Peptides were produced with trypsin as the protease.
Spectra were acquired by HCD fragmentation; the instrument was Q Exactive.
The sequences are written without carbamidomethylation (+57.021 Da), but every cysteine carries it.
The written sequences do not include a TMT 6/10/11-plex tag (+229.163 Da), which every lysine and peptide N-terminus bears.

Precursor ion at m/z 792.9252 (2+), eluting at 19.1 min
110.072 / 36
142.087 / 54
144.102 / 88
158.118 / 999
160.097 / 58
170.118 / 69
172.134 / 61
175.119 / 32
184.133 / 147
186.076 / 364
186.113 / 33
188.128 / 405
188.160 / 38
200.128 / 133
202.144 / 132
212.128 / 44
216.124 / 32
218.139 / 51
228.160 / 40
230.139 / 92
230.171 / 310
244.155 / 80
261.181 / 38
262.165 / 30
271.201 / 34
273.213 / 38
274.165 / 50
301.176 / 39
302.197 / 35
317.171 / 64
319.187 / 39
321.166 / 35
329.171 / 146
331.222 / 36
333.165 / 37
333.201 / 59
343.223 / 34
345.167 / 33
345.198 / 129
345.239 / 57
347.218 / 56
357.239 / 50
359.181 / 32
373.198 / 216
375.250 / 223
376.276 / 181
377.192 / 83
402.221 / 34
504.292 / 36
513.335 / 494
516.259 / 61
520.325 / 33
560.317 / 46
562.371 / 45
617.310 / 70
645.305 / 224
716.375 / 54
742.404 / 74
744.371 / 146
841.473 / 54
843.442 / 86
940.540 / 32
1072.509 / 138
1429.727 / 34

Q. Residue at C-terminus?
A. Lysine, K.

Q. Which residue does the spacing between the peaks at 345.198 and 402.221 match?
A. The gap is 57.023, which matches glycine (G), residue mass 57.021.

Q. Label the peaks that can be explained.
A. Imm-H 110.072, cleaved tag 230.171, b1 345.198, y1 376.276, b2 402.221, y2 513.335, b3 516.259, a4 617.310, b4 645.305, a5 716.375, y5 742.404, b5 744.371, y6 841.473, b6 843.442, y7 940.540, b9 1072.509

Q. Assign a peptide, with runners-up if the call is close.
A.
1. DGNEVVGGDHK (99%)

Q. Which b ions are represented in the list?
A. b1, b2, b3, b4, b5, b6 and b9.